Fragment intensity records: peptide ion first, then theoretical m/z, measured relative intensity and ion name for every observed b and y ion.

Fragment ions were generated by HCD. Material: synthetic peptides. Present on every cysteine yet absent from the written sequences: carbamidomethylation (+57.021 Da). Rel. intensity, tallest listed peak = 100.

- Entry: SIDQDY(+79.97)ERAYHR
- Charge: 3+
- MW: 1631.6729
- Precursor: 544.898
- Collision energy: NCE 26
#mass/charge,abundance,label
175.119,2,y1
201.123,8,b2
316.150,2,b3
537.729,3,y7++
595.243,7,y8++
659.272,7,y9++
716.786,100,y10++

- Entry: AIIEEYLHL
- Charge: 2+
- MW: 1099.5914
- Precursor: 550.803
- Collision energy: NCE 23
#mass/charge,abundance,label
132.102,1,y1
185.128,48,b2
269.161,10,y2
298.213,14,b3
382.245,4,y3
427.255,5,b4
458.742,65,y7++
485.256,3,b8++
515.284,4,y8++
545.308,9,y4
556.298,2,b5
674.351,29,y5
719.361,1,b6
803.393,63,y6
916.477,100,y7
969.504,2,b8

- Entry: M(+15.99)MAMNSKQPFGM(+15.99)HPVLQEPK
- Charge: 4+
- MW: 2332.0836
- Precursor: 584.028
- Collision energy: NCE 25
#mass/charge,abundance,label
147.113,3,y1
244.166,20,y2
279.083,13,b2
350.120,7,b3
405.740,23,y7++
465.908,13,y12+++
469.698,7,b8++
508.547,3,b13+++
576.298,10,y10++
595.204,3,b5
614.351,3,y5
618.317,10,y16+++
649.832,7,y11++
661.997,13,y17+++
685.677,67,y18+++
697.316,10,b18+++
698.358,100,y12++
762.317,7,b13++
762.387,7,y13++
810.331,7,b7
810.472,17,y7
938.389,3,b8

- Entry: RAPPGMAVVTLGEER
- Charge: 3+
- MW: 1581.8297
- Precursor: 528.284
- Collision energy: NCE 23
#mass/charge,abundance,label
175.119,2,y1
302.158,2,y5++
304.162,7,y2
305.660,7,b6++
341.179,38,b7++
352.682,7,y6++
390.713,43,b8++
402.217,10,y7++
433.204,9,y3
440.247,24,b9++
451.751,2,y8++
479.272,11,b5
490.226,100,y4
490.771,36,b10++
575.824,2,b12++
603.310,36,y5
610.313,25,b6
681.350,71,b7
704.357,84,y6
780.419,50,b8
803.426,55,y7
879.487,11,b9
902.494,10,y8
973.531,3,y9
980.535,2,b10

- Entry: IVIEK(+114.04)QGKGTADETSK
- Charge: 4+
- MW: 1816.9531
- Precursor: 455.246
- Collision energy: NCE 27
#mass/charge,abundance,label
147.113,17,y1
213.160,62,b2
234.145,18,y2
326.244,4,b3
335.193,27,y3
455.232,33,y12+++
464.235,25,y4
497.246,20,y10++
498.246,21,y13+++
535.941,94,y14+++
561.275,12,y11++
568.964,21,y15+++
579.262,27,y5
650.299,10,y6
682.344,57,y12++
746.866,100,y13++
751.347,8,y7
803.408,14,y14++
808.368,22,y8

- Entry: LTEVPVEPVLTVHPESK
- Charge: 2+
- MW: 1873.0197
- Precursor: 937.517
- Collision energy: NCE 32
#mass/charge,abundance,label
147.113,5,y1
215.139,50,b2
234.145,11,y2
344.182,100,b3
363.187,5,y3
443.250,20,b4
460.240,45,y4
540.303,7,b5
553.814,7,y10++
597.299,39,y5
639.371,2,b6
696.367,11,y6
716.396,27,y13++
765.930,5,y14++
768.414,2,b7
797.415,18,y7
910.499,14,y8
1009.568,5,y9
1106.620,77,y10
1235.663,18,y11
1334.731,9,y12
1431.784,100,y13
1530.853,2,y14

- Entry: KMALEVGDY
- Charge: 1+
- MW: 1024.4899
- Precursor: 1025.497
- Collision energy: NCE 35
#mass/charge,abundance,label
182.081,34,y1
260.143,20,b2
297.108,19,y2
331.180,52,b3
354.130,13,y3
444.264,60,b4
453.198,28,y4
573.307,100,b5
582.241,6,y5
672.375,77,b6
695.325,6,y6
729.396,12,b7
844.423,41,b8

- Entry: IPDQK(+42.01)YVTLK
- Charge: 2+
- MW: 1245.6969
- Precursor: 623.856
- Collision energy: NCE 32
#mass/charge,abundance,label
147.113,7,y1
211.144,2,b2
260.197,4,y2
361.245,7,y3
460.313,3,y4
461.274,1,y7++
494.261,1,b8++
567.314,100,y9++
623.376,6,y5
787.398,2,b6
793.482,6,y6
886.467,2,b7
921.540,7,y7
987.515,2,b8
1036.567,17,y8
1133.620,11,y9

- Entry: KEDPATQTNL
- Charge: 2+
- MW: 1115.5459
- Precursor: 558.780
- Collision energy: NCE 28
#mass/charge,abundance,label
132.102,24,y1
246.145,47,y2
258.145,5,b2
271.134,2,b5++
321.658,9,b6++
347.193,28,y3
373.172,65,b3
385.688,5,b7++
436.211,19,b8++
470.225,13,b4
475.251,11,y4
493.233,10,b9++
541.262,100,b5
576.299,9,y5
642.309,69,b6
647.336,2,y6
744.389,23,y7
770.368,95,b7
871.416,75,b8
985.458,45,b9

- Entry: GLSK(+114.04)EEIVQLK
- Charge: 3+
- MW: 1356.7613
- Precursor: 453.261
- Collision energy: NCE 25
#mass/charge,abundance,label
147.113,7,y1
171.113,22,b2
244.166,5,y4++
258.145,2,b3
260.197,13,y2
300.708,4,y5++
315.166,2,b5++
379.688,2,b6++
388.255,19,y3
487.324,68,y4
500.283,2,b4
550.819,11,y8++
594.335,100,y9++
600.408,37,y5
629.325,6,b5
650.877,1,y10++
729.451,19,y6
758.368,23,b6
858.493,26,y7
871.452,6,b7

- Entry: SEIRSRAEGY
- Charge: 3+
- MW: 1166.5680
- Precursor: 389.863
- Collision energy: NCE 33
#mass/charge,abundance,label
182.081,29,y1
217.082,13,b2
239.103,11,y2
365.204,14,b6++
400.722,5,b7++
419.712,7,y7++
465.244,70,b8++
476.254,100,y8++
486.267,1,b4
493.754,56,b9++
540.775,46,y9++
682.315,6,y6

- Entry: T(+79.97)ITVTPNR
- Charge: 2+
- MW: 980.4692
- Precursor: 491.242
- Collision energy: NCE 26
#mass/charge,abundance,label
175.119,4,y1
289.162,1,y2
295.105,9,b2
344.193,2,y6++
386.215,44,y3
396.153,3,b3
487.262,100,y4
586.331,26,y5
687.378,58,y6
800.462,3,y7

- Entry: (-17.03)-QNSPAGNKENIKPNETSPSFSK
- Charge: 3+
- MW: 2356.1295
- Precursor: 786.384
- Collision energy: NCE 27
#mass/charge,abundance,label
147.113,9,y1
226.082,4,b2
234.145,17,y2
313.114,5,b3
381.213,5,y3
410.167,14,b4
468.245,5,y4
481.204,11,b5
512.228,3,b10++
538.226,5,b6
547.262,49,y10++
565.298,18,y5
568.770,4,b11++
611.309,22,y11++
652.330,6,y6
667.851,3,y12++
681.344,5,b13++
724.873,6,y13++
738.365,2,b14++
753.378,13,y7
789.394,8,y14++
802.887,2,b15++
853.441,8,y15++
882.420,7,y8
896.927,3,b17++
909.406,9,b9
910.463,7,y16++
938.974,17,y17++
974.492,7,y18++
988.969,4,b19++
996.463,8,y9
1023.019,9,y19++
1023.449,23,b10
1062.503,3,b20++
1093.516,100,y10
1106.019,3,b21++
1136.533,32,b11
1221.611,5,y11
1264.628,13,b12

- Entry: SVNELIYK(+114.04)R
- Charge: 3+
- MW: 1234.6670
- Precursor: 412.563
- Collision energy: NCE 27
#mass/charge,abundance,label
175.119,11,y1
187.108,15,b2
290.664,8,y3++
301.151,6,b3
347.206,4,y4++
403.748,2,y5++
417.257,18,y2
430.193,20,b4
468.269,3,y6++
543.277,7,b5
580.320,100,y3
693.404,45,y4
806.488,31,y5
935.531,5,y6